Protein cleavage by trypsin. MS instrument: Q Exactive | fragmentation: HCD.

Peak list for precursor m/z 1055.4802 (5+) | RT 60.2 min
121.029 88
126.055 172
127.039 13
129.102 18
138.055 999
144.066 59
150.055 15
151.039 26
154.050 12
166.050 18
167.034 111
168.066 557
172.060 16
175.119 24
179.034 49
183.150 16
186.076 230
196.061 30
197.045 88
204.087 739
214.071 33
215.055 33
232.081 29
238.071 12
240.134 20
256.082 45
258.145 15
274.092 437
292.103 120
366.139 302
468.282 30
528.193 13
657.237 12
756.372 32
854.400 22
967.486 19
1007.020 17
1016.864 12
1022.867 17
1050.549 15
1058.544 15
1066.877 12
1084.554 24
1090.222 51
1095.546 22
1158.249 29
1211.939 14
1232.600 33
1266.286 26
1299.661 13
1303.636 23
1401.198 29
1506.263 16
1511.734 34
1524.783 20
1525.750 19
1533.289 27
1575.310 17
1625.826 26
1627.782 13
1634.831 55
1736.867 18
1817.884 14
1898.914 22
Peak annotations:
mz,ion
175.119,y(1) +R
854.400,y(7)
967.486,y(8) +L
1095.546,y(9) +Q
1232.600,y(10) +H
1303.636,y(11) +A
1511.734,y(13) +AH
756.372,y(13)²⁺
1299.661,y(23)²⁺
258.145,b(2) +EK
468.282,b(4) +PI
240.134,b(2)-H2O
138.055,HexNAc fragment
144.066,HexNAc fragment
168.066,HexNAc-2H2O
186.076,HexNAc-H2O
204.087,HexNAc
274.092,NeuAc-H2O
292.103,NeuAc
366.139,HexHexNAc
528.193,Hex2HexNAc
657.237,HexHexNAcNeuAc
1090.222,Y1³⁺
1211.939,Y3³⁺
1533.289,Y0²⁺
1634.831,Y1²⁺
Top candidate: EKPIPNKTVFVSVDAHAHQLSFTTNER with an N-glycan of about 2206 Da, composition not settled, taking the precursor as the M+2 isotope peak
Est. probability: 0.90